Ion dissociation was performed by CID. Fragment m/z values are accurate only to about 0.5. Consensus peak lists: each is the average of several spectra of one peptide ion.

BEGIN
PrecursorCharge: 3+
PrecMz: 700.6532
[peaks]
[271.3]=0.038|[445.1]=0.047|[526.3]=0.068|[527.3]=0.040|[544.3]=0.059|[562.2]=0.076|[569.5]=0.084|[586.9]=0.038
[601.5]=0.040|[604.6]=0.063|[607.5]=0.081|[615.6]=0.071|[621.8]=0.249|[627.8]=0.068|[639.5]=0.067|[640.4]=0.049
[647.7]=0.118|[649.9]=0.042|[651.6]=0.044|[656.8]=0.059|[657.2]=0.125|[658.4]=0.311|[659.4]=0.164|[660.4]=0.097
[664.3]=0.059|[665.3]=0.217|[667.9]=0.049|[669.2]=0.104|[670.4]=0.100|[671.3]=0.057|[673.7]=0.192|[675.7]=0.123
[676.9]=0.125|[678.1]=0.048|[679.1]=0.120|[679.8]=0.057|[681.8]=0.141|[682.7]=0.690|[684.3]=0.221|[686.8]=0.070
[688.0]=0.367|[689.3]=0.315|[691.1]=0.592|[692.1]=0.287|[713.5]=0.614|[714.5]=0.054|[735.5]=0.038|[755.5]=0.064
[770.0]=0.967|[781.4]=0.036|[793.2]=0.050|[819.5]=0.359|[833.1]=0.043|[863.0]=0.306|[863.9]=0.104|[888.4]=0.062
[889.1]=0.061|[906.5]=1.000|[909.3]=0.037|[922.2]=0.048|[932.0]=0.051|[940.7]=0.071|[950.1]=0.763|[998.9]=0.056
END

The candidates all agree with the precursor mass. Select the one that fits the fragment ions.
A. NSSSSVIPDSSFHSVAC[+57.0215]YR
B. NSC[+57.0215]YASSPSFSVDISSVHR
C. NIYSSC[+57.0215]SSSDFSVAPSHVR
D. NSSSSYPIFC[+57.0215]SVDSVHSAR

A, namely NSSSSVIPDSSFHSVAC[+57.0215]YR. Compare the matched b and y ions: 14 for A, 2 for B, 2 for C and 7 for D.

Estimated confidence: 99%
Fragment ions: y4 569.5 | y10++ 607.5 | y12++ 713.5 | y13++ 770.0 | y14++ 819.5 | y15++ 863.0 | y16++ 906.5 | y17++ 950.1 | b6 562.2 | b13++ 673.7 | b6-H2O 544.3 | b7-NH3 658.4 | b7-NH3 isotope 659.4